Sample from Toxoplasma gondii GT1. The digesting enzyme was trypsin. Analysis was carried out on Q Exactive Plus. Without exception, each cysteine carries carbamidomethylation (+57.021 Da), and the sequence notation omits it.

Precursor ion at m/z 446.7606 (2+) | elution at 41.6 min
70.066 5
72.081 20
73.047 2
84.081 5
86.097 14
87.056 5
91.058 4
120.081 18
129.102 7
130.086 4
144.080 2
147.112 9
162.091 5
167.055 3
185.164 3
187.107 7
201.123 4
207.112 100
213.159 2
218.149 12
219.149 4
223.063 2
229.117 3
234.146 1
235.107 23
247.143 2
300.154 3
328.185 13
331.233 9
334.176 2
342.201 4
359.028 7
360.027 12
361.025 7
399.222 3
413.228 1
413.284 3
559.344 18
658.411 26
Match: SFVLDIAK
Match confidence: very high, 99%
Competing matches: n/a
Mods: none
Molecular formula: C42H69N9O12
Matched intensity: 82%
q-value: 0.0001
Source protein: GMP synthase [glutamine-hydrolyzing] (TGGT1_230450, S7WIM0)
Taxon: Toxoplasma gondii
Measured neutral mass: 891.507 Da
Fragment ions: a2 = 207.112 | y6 = 658.411 | b2 = 235.107 | imm V = 72.081 | imm F = 120.081 | y5 = 559.344 | imm L/I = 86.097 | int(VLD) = 328.185 | y2 = 218.149 | y3 = 331.233 | y1 = 147.112 | y1-H2O = 129.102 | imm K-NH3 = 84.081 | int(FV-CO) = 219.149 | int(LDI) = 342.201 | y1-NH3 = 130.086 | y2-NH3 = 201.123 | int(VL-CO) = 185.164 | int(LD) = 229.117 | int(DIA) = 300.154 | int(VL) = 213.159 | int(FV) = 247.143 | b3 = 334.176